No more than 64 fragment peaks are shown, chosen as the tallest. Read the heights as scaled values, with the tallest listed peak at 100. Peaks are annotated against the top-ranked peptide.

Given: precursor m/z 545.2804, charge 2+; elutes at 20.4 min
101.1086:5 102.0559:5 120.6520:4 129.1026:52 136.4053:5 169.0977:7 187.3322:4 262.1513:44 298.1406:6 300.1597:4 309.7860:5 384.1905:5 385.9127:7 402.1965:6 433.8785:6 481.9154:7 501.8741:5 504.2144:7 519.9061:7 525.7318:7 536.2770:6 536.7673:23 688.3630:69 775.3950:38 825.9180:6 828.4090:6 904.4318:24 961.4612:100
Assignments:
101.11 → a1
102.06 → Imm-E
169.10 → b2-NH3
262.15 → y2
298.14 → b3-NH3
384.19 → b4-H2O
402.20 → b4
536.28 → parent-H2O++
536.77 → parent-NH3++
688.36 → y6
775.40 → y7
828.41 → b8
904.43 → y8
961.46 → y9
Candidate sequences:
* KGESPSLESR | high
Calculated monoisotopic mass: 1088.5462 Da
Mass error: +0.0 ppm
Share of listed intensity explained: 73%
Protein match: Polyhomeotic-like protein 3 (PHC3, Q8NDX5)
Taxon: Homo sapiens

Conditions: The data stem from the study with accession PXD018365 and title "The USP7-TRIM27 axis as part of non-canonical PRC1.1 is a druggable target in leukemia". Taxon: Homo sapiens. Conditions of this sample: strain: K562; genotype: expressing GFP-RING1B; treatment: vehicle (DMSO); extract: GFP-Trap pull-down. Cleavage enzyme: trypsin. Acquisition details: instrument Q Exactive, fragmentation HCD.